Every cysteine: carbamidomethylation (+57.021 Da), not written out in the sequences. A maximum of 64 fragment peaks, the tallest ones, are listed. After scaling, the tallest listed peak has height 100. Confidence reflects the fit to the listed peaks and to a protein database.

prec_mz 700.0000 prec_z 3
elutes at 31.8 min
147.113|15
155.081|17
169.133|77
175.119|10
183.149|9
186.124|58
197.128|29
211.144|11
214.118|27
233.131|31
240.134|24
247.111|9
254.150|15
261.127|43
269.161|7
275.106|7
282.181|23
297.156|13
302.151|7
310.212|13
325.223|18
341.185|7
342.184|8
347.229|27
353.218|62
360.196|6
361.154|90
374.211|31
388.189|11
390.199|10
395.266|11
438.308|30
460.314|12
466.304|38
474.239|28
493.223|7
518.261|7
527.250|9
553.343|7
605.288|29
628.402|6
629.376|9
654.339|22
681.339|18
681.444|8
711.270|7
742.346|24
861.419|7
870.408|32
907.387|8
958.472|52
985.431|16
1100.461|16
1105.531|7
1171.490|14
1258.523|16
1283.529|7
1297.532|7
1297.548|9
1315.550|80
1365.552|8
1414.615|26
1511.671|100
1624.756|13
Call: NVM(+15.99)LLPVGSADDGAHSQNEK (high, 99%)
Elemental formula: C86H140N26O33S
Precursor mass error: -0.7 ppm
Matched intensity: 65%
Bond coverage: 16 of 19
Protein: Cytosolic non-specific dipeptidase (CNDP2, A0A8C0LZG9)
Species: Canis lupus
Order not fixed by the main ion series: N1-V2, G13-A14, N18-E19
Peak labels: 147.113 [y1], 390.199 [y3], 518.261 [y4], 605.288 [y5], 742.346 [y6], 870.408 [y8], 985.431 [y9], 493.223 [y9++], 1100.461 [y10], 1171.490 [y11], 1258.523 [y12], 1315.550 [y13], 1414.615 [y14], 1511.671 [y15], 1624.756 [y16], 214.118 [b2], 361.154 [b3], 474.239 [b4], 1297.548 [y13-H2O], 297.156 [b3-CH4SO], 186.124 [a2], 169.133 [internal-PV-CO], 183.149 [internal-LP-CO], 197.128 [internal-PV], 211.144 [internal-LP], 233.131 [internal-M(+15.99)L-CO], 247.111 [internal-VM(+15.99)], 254.150 [internal-PVG], 261.127 [internal-M(+15.99)L], 310.212 [internal-LPV], 360.196 [internal-VM(+15.99)L], 374.211 [internal-M(+15.99)LL], 527.250 [internal-PVGSAD]

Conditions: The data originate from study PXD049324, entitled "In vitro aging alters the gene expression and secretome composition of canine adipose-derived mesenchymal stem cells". The sample comes from Canis lupus familiaris. Proteolytic enzyme: trypsin. Acquired on Q Exactive Plus.